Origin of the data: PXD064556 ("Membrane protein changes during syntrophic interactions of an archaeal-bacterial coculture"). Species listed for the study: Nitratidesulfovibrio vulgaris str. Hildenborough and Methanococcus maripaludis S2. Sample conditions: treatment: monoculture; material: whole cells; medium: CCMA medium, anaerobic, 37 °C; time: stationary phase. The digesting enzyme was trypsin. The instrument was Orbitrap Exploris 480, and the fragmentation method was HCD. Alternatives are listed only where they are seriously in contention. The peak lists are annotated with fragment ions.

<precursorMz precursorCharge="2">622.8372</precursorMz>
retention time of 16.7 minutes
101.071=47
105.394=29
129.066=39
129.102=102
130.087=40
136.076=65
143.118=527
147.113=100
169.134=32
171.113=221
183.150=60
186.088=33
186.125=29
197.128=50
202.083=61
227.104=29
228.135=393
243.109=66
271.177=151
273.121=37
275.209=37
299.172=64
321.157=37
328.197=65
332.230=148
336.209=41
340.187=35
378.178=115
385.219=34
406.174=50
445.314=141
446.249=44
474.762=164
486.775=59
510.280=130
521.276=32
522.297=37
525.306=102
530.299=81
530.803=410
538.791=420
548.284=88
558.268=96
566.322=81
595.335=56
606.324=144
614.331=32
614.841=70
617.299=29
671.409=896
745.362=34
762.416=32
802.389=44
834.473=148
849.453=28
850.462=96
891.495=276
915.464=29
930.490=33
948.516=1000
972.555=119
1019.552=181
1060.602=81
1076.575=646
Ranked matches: not identified